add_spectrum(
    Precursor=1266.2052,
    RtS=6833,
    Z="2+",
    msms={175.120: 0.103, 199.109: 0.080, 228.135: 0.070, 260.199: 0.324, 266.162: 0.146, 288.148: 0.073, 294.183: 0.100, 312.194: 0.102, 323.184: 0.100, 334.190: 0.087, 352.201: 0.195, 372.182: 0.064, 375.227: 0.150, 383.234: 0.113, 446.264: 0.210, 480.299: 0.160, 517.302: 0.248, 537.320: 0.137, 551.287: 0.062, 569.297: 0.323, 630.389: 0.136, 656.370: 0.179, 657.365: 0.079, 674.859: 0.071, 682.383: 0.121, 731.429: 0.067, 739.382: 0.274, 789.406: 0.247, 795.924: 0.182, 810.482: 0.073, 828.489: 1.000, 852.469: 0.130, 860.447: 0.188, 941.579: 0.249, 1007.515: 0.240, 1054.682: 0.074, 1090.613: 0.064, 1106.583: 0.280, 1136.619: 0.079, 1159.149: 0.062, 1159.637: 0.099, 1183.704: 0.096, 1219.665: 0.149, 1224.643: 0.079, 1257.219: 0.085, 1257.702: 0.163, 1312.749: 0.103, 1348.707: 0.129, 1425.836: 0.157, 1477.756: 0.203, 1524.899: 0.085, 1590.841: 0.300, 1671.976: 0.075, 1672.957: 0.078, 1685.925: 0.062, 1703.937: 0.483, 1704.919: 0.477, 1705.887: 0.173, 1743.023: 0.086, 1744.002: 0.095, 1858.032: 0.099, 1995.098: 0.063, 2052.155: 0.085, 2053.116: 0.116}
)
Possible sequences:
#1 LTHK[Carbamidomethyl]HDAFVLEEILPTLAADLK	85%
#2 something unlisted	15%
Modified residues: carbamidomethylation on K4 | Chemical formula: C116H187N29O34 | Calculated monoisotopic mass: 2530.3795 Da | Matched intensity: 79% | Bond coverage: 19 of 21 | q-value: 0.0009 | Order not fixed by the main ion series: L1-T2, L21-K22
Fragment ions: 260.199 is y2, 375.227 is y3, 446.264 is y4, 517.302 is y5, 630.389 is y6, 731.429 is y7, 828.489 is y8, 941.579 is y9, 1183.704 is y11, 1312.749 is y12, 1425.836 is y13, 1524.899 is y14, 1671.976 is y15, 1743.023 is y16, 1858.032 is y17, 1995.098 is y18, 1090.613 is y19^2+, 1159.149 is y20^2+, 352.201 is b3, 537.320 is b4, 789.406 is b6, 860.447 is b7, 1007.515 is b8, 1106.583 is b9, 1219.665 is b10, 1348.707 is b11, 674.859 is b11^2+, 1477.756 is b12, 739.382 is b12^2+, 1590.841 is b13, 795.924 is b13^2+, 1703.937 is b14, 852.469 is b14^2+, 1136.619 is b20^2+, 810.482 is y8-18, 334.190 is b3-18, 656.370 is b5-18, 1685.925 is b14-18, 1257.702 is p-17^2+, 199.109 is internal PT, 294.183 is internal LPT-18, 312.194 is internal LPT, 323.184 is internal HK[Carbamidomethyl], 372.182 is internal LEE, 383.234 is internal PTLA, 569.297 is internal PTLAAD

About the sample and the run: The specimen is from Bombyx mori. Conditions of this sample: material: whole animal; time: egg, freshly laid (white); stage: egg. The sample was digested using trypsin. Instrument: Orbitrap Exploris 480, HCD.